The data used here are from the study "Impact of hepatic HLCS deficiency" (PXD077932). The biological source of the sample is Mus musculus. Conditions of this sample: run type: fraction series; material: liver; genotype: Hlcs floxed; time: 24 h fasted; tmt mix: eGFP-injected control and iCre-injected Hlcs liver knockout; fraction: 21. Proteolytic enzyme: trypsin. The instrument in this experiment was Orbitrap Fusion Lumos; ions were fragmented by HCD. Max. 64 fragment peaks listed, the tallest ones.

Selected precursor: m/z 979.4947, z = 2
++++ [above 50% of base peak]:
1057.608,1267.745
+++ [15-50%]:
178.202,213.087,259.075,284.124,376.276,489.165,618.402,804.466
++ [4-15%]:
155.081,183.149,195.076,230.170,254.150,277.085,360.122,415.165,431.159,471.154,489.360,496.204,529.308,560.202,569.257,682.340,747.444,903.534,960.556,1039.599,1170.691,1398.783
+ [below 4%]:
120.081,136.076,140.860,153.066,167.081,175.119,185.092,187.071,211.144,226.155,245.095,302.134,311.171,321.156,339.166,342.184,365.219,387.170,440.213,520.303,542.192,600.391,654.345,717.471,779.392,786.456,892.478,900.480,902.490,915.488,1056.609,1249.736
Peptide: [+42.0106]-SM[+15.9949]PDAMPLPGVGEELK[+229.1629] (confidence 99%)
PTMs: acetylation on the N-terminus, oxidation on M2 and a TMT 6/10/11-plex tag on K16
Molecular formula: C82[13C]4H141N18[15N]O28S2
Calculated mass: 1956.9739 Da
Mass error: +0.5 ppm
Bond coverage: 13 of 15
Taxon: Mus musculus
Residues the ladder does not order: S1-M2, P3-D4
Peak annotations: internal-PG = 155.081; internal-PL-CO = 183.149; internal-DA = 187.071; internal-PL = 211.144; b2-CH4SO+ = 213.087; whole tag = 230.170; internal-M[+15.9949]P = 245.095; internal-PGV = 254.150; b2-H2O+ = 259.075; b2+ = 277.085; internal-PDA = 284.124; internal-PGVG = 311.171; internal-MPL = 342.184; internal-M[+15.9949]PD = 360.122; internal-PLPG = 365.219; y1+ = 376.276; internal-PDAM = 415.165; internal-M[+15.9949]PDA = 431.159; internal-PGVGE = 440.213; b4-H2O+ = 471.154; b4+ = 489.165; y2+ = 489.360; b5-CH4SO+ = 496.204; y8-H2O++ = 520.303; y8++ = 529.308; b5-H2O+ = 542.192; b5+ = 560.202; internal-PGVGEE = 569.257; y3-H2O+ = 600.391; y3+ = 618.402; y4+ = 747.444; y5-H2O+ = 786.456; y5+ = 804.466; y6+ = 903.534; y7+ = 960.556; y8-H2O+ = 1039.599; y8+ = 1057.608; y9+ = 1170.691; y10-H2O+ = 1249.736; y10+ = 1267.745; y11+ = 1398.783